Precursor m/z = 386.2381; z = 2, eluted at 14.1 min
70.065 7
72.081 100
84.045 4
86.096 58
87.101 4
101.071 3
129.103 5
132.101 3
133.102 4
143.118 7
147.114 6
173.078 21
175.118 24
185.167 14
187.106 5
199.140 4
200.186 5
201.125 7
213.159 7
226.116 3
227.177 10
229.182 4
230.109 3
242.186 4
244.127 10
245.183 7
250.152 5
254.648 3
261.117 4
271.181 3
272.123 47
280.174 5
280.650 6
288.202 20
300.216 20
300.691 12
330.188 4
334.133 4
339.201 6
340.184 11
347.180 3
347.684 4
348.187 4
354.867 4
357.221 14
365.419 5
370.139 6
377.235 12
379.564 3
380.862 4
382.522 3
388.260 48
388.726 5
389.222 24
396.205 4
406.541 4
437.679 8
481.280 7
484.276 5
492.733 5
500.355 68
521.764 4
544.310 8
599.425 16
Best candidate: GDVIVIR
Match probability: 75%
Next best: none
Peak labels: 175.118 is y1, 288.202 is y2, 500.355 is y4, 599.425 is y5, 300.216 is y5 2+, 272.123 is b3, 484.276 is b5, 271.181 is y2-NH3, 244.127 is a3, 377.235 is precursor-H2O 2+, 213.159 is int(VI), 72.081 is V immonium, 86.096 is L/I immonium, 87.101 is L/I immonium M+1

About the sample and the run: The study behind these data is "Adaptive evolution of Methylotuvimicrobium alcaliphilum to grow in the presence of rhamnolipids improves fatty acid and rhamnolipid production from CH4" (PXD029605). The biological source of the sample is Methylotuvimicrobium alcaliphilum 20Z. Batch cultures in 10 ml Pi medium (3% NaCl) under methane:air at 30°C; cells harvested at 24 and 48 h, stored at −80°C; whole-proteome digestion and LC-MS/MS per published protocol; label-free NSAF quantification. Digestion of the proteins employed trypsin. Acquisition instrument: 6550 iFunnel Q-TOF LC/MS.